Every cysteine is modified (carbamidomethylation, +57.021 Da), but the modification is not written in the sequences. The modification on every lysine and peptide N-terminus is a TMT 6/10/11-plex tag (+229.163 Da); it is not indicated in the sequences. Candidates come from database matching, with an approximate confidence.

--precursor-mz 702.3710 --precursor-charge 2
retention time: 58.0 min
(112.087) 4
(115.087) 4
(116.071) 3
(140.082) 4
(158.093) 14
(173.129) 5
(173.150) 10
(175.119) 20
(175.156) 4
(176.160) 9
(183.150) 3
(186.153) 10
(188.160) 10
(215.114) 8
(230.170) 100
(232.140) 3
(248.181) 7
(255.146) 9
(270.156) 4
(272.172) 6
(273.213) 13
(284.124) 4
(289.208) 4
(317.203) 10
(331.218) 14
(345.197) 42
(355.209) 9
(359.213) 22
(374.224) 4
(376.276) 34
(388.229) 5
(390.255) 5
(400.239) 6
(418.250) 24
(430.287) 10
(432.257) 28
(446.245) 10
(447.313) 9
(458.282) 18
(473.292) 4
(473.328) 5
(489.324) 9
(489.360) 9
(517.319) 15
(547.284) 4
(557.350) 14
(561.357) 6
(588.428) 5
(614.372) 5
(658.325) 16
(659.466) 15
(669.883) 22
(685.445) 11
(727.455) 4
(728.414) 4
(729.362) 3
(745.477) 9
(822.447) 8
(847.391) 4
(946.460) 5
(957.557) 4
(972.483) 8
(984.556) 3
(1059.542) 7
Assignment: DIVGNEDTVGR (confidence 99%)
Modifications: only the fixed ones
Monoisotopic mass: 1402.7255 Da
Error: +1.4 ppm
Matched intensity: 44%
Bonds covered: 9 of 10
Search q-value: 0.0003
Residues whose order the peaks leave open: T8-V9
Ion assignments: 112.09 = immonium R-NH3, 158.09 = y1-NH3, 175.12 = y1, 215.11 = y2-NH3, 230.17 = whole tag, 232.14 = y2, 317.20 = a1, 345.20 = b1, 430.29 = a2, 432.26 = y4, 458.28 = b2, 547.28 = y5, 557.35 = b3, 614.37 = b4, 728.41 = b5, 847.39 = y8, 946.46 = y9, 972.48 = b7, 1059.54 = y10

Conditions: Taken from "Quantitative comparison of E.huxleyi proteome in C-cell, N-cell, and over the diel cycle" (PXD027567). The sample was sourced from Emiliania huxleyi. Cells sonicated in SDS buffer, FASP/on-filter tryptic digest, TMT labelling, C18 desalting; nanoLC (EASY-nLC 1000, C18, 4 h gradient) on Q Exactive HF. The protease used was trypsin. MS/MS on Q Exactive HF, fragmentation by HCD.